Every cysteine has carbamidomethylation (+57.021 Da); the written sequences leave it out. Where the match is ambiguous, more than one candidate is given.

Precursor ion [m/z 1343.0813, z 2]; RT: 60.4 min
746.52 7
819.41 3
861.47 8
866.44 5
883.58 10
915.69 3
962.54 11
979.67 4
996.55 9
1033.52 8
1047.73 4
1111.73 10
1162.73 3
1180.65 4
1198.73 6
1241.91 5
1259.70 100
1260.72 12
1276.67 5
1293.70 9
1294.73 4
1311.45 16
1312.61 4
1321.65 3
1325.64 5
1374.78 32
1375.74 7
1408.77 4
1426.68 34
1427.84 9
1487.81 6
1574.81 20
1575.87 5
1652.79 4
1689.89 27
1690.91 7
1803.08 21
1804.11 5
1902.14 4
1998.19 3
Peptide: LDM[+15.9949]FM[+15.9949]NVIDSLDPEATDVEDIDR
Probability correct: 99%
Could also be: nothing close
PTMs: oxidation on M3 and oxidation on M5 | Elemental formula: C112H177N27O45S2 | Matched intensity: 93% | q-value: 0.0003 | Organism: Bacillus subtilis | Residues the ladder does not order: L1-N6, V18-R23
Ion assignments:
746.52 7 y6
819.41 3 ?
861.47 8 y7
866.44 5 b7-NH3
883.58 10 b7
915.69 3 ?
962.54 11 y8
979.67 4 b8-NH3
996.55 9 b8
1033.52 8 y9
1047.73 4 ?
1111.73 10 b9
1162.73 3 y10
1180.65 4 b10-H2O
1198.73 6 b10
1241.91 5 ?
1259.70 100 y11
1260.72 12 y11 isotope
1276.67 5 ?
1293.70 9 b11-H2O
1294.73 4 ?
1311.45 16 b11
1312.61 4 b11 isotope
1321.65 3 ?
1325.64 5 ?
1374.78 32 y12
1375.74 7 y12 isotope
1408.77 4 b12-H2O
1426.68 34 b12
1427.84 9 b12 isotope
1487.81 6 y13
1574.81 20 y14
1575.87 5 y14 isotope
1652.79 4 b14
1689.89 27 y15
1690.91 7 y15 isotope
1803.08 21 y16
1804.11 5 y16 isotope
1902.14 4 y17
1998.19 3 y18-H2O

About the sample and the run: Species of origin: Bacillus subtilis subsp. subtilis str. 168. Recorded for this sample: strain: 168 trp+; material: cells (intracellular proteins); extract: Arg-C digest; method: LTQ Orbitrap Elite, CID. The fragments were produced by CID. Fragments were measured at unit resolution, so match them within 0.5 m/z.